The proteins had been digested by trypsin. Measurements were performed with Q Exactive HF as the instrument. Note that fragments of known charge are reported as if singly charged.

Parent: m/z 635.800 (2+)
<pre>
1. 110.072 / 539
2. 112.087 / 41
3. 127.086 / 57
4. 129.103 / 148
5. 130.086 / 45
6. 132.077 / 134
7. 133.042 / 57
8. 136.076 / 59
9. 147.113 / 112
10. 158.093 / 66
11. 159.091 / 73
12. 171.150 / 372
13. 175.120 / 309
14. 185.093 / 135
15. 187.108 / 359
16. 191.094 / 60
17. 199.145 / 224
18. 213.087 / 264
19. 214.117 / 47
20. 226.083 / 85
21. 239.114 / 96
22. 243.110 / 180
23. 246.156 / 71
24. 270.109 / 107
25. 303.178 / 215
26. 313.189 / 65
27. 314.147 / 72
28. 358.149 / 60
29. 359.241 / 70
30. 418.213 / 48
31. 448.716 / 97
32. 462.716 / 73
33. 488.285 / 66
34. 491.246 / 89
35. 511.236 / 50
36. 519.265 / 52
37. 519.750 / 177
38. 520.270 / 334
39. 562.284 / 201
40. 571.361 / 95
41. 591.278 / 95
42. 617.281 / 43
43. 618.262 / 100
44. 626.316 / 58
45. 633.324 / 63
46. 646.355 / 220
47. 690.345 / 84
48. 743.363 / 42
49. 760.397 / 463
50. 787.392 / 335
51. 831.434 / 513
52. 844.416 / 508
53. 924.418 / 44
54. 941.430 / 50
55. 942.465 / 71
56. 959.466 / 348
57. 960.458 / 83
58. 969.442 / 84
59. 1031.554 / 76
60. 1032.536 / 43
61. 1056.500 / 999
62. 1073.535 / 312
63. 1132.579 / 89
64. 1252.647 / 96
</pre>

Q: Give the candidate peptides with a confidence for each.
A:
1) DVPDGPGAAGGTEK (0.99)

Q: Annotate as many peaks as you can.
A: y12 (1056.500), y10 (844.416), a2 (187.108), y9 (787.392), y6 (562.284), y12-H2O++ (519.750), y1-H2O (129.103), y1 (147.113), internal PDG (270.109), y5 (491.246), y8 (690.345), y7 (633.324), y11-H2O (941.430), y1-NH3 (130.086)

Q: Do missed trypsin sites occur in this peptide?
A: Count: 0.

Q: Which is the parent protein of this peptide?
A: Cytochrome c biogenesis protein CcsA (ccsA, A0ABY3Z471), residues 93 to 106.

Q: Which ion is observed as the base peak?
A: That peak, m/z 1056.500, is y12: the last 12 residues (PDGPGAAGGTEK), charge 1+.

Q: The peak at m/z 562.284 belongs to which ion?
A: Assignment for m/z 562.284: y6, i.e. the last 6 residues (AGGTEK), charge 1+.